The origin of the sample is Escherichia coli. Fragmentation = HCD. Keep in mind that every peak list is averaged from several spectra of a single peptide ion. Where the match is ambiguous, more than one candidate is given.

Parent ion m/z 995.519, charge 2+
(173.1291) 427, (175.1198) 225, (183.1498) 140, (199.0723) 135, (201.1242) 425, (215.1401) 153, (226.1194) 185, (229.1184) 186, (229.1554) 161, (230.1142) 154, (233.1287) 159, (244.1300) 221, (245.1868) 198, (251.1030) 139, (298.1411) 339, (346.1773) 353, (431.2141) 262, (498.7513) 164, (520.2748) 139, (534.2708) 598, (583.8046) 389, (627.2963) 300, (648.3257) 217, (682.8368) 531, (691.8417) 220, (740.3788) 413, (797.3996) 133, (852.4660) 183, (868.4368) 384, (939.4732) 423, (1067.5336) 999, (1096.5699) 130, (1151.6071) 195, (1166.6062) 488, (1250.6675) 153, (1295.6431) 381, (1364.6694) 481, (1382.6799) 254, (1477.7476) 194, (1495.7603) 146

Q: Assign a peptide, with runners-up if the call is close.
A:
1. SMTGHLLGAAGAVESIYSIL [almost certain]

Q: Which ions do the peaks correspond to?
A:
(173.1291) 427 [int. SI-CO], (175.1198) 225 [?], (183.1498) 140 [?], (199.0723) 135 [?], (201.1242) 425 [int. SI], (215.1401) 153 [?], (226.1194) 185 [?], (229.1184) 186 [int. VE], (229.1554) 161 [?], (230.1142) 154 [?], (233.1287) 159 [?], (244.1300) 221 [?], (245.1868) 198 [y2], (251.1030) 139 [int. YS], (298.1411) 339 [?], (346.1773) 353 [?], (431.2141) 262 [?], (498.7513) 164 [b11^2+], (520.2748) 139 [?], (534.2708) 598 [b12^2+], (583.8046) 389 [b13^2+], (627.2963) 300 [b6], (648.3257) 217 [b14^2+], (682.8368) 531 [b15-H2O^2+], (691.8417) 220 [b15^2+], (740.3788) 413 [b7], (797.3996) 133 [b8], (852.4660) 183 [?], (868.4368) 384 [b9], (939.4732) 423 [b10], (1067.5336) 999 [b12], (1096.5699) 130 [?], (1151.6071) 195 [?], (1166.6062) 488 [b13], (1250.6675) 153 [y13], (1295.6431) 381 [b14], (1364.6694) 481 [b15-H2O], (1382.6799) 254 [b15], (1477.7476) 194 [b16-H2O], (1495.7603) 146 [b16]

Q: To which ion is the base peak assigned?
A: Assignment for m/z 1067.5336: b12, i.e. the first 12 residues (SMTGHLLGAAGA), charge 1+.

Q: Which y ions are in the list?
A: y2 and y13.